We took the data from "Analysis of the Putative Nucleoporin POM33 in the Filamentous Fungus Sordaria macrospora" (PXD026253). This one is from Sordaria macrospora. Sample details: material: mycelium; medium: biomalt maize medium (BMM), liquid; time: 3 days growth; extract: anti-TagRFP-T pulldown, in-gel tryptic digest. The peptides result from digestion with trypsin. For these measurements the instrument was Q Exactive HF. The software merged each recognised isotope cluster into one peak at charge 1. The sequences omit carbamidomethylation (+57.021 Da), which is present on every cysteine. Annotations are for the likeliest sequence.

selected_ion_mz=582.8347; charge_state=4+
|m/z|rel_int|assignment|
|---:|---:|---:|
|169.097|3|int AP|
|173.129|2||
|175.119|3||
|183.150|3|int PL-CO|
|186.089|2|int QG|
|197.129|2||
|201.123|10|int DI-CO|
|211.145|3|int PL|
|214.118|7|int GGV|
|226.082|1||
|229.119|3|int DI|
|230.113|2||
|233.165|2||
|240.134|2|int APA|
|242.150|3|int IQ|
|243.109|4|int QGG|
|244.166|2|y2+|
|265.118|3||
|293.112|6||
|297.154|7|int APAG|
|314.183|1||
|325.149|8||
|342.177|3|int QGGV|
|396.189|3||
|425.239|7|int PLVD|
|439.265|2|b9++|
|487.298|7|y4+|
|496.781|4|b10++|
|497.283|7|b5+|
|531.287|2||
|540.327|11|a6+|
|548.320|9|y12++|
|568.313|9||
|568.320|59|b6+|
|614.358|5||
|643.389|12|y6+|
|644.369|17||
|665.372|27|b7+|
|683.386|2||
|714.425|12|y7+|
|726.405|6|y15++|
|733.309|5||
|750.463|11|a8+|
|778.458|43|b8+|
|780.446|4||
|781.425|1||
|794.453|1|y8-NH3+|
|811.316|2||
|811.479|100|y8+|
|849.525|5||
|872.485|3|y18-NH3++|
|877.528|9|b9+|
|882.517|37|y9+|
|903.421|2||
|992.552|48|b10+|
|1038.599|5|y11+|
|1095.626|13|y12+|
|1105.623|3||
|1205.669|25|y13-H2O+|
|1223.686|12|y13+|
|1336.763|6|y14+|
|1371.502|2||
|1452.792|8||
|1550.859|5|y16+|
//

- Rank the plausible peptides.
  #1 RPSVGAPLVDIQGGVAPAGVSRPK: 99%

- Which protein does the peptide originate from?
  Alpha-1,4 glucan phosphorylase (SMACR_09126, A0A8S8ZGG3), residues 15 to 38.

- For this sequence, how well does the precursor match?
  Expected m/z 582.8341; deviation +1.0 ppm.